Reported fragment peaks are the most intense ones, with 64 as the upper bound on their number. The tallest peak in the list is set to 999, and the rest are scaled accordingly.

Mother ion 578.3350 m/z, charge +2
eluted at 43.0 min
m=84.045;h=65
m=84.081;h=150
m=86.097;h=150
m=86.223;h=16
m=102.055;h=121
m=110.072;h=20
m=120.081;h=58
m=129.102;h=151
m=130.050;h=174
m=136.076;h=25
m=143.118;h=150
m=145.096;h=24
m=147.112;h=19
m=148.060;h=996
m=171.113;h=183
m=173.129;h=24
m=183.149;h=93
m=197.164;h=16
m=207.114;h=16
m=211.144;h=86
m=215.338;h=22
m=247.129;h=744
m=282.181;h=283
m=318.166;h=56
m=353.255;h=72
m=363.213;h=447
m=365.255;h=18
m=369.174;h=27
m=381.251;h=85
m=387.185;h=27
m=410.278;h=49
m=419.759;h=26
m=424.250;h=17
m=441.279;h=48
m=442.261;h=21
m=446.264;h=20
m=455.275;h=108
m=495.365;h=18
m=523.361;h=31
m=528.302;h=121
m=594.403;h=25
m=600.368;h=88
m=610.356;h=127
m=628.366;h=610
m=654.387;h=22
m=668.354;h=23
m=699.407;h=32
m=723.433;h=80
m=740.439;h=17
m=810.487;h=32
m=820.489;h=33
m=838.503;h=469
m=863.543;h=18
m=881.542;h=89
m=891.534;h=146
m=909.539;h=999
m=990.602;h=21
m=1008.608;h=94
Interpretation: KLAESVPLAVE (near certain)
Chemical formula: C52H90N12O17
Theoretical neutral mass: 1154.6547 Da
Precursor error: +0.7 ppm
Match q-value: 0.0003
Interpreted peaks:
* 84.045 = imm(E-H2O)
* 84.081 = imm(K-NH3)
* 86.097 = imm(L/I)
* 102.055 = imm(E)
* 130.050 = y1-H2O+
* 143.118 = internal-AV-CO
* 148.060 = y1+
* 171.113 = internal-AV
* 183.149 = internal-PL-CO
* 211.144 = internal-PL
* 247.129 = y2+
* 282.181 = internal-PLA
* 318.166 = y3+
* 363.213 = b7++
* 381.251 = internal-VPLA
* 387.185 = internal-AESV
* 419.759 = b8++
* 442.261 = b4+
* 446.264 = b9-H2O++
* 455.275 = b9++
* 528.302 = y5+
* 600.368 = a6+
* 610.356 = b6-H2O+
* 628.366 = b6+
* 820.489 = b8-H2O+
* 838.503 = b8+
* 881.542 = a9+
* 891.534 = b9-H2O+
* 909.539 = b9+
* 990.602 = b10-H2O+
* 1008.608 = b10+

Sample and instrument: Proteolysis was carried out with trypsin. The mass spectrometer used for acquisition was Q Exactive HF.